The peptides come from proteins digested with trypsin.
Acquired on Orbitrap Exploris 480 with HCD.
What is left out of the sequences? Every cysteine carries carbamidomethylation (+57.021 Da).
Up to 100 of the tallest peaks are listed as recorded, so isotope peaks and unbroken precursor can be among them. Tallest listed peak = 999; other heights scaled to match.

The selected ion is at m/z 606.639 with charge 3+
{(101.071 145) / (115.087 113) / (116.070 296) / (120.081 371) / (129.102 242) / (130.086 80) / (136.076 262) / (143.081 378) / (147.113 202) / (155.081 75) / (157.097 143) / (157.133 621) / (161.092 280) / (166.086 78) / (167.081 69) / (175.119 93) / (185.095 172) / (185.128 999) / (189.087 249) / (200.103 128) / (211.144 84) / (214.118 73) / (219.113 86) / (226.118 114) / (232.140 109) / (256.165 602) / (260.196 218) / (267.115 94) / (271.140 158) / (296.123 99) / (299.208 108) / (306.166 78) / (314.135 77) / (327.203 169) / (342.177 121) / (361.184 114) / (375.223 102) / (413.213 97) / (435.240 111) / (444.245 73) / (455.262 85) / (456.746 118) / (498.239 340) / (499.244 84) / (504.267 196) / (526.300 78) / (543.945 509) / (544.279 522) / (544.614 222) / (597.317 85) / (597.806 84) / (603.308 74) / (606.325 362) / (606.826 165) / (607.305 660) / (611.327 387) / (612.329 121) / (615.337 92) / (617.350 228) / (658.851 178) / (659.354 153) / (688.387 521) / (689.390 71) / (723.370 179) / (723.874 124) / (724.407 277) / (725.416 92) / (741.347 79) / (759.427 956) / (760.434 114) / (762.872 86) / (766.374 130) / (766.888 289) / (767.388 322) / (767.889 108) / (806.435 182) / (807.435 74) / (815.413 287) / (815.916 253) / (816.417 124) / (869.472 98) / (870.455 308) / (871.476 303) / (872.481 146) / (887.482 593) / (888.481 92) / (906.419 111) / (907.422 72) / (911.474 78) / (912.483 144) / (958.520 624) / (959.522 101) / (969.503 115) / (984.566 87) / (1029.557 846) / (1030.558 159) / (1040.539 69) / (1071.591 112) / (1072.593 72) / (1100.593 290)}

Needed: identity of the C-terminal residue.
R, that is, arginine.

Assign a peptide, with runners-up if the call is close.
STPSESGTSLFILHEGR
Reliability: confident, 99%

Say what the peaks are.
175.119 y1 | 232.140 y2 | 361.184 y3 | 498.239 y4 | 611.327 y5 | 306.166 y5(2+) | 724.407 y6 | 871.476 y7 | 984.566 y8 | 1071.591 y9 | 615.337 y11(2+) | 658.851 y12(2+) | 723.370 y13(2+) | 766.888 y14(2+) | 815.413 y15(2+) | 543.945 y15(3+) | 189.087 b2 | 161.092 a2 | 296.123 int. PSE-18 | 314.135 int. PSE | 120.081 Imm-F | 499.244 y4 13C | 544.279 y15(3+) 13C | 544.614 y15(3+) 13C2 | 612.329 y5 13C | 659.354 y12(2+) 13C | 723.874 y13(2+) 13C | 725.416 y6 13C | 767.388 y14(2+) 13C | 767.889 y14(2+) 13C2 | 815.916 y15(2+) 13C | 816.417 y15(2+) 13C2 | 872.481 y7 13C | 1072.593 y9 13C
Likely interfering peptide: LAAAQAAIEDLK, 2+, precursor 607.34. Ions: 147.113 y1 | 185.128 b2 | 256.165 b3 | 260.196 y2 | 327.203 b4 | 375.223 y3 | 455.262 b5 | 504.267 y4 | 526.300 b6 | 617.350 y5 | 688.387 y6 | 759.427 y7 | 887.482 y8 | 958.520 y9 | 1029.557 y10 | 1100.593 y11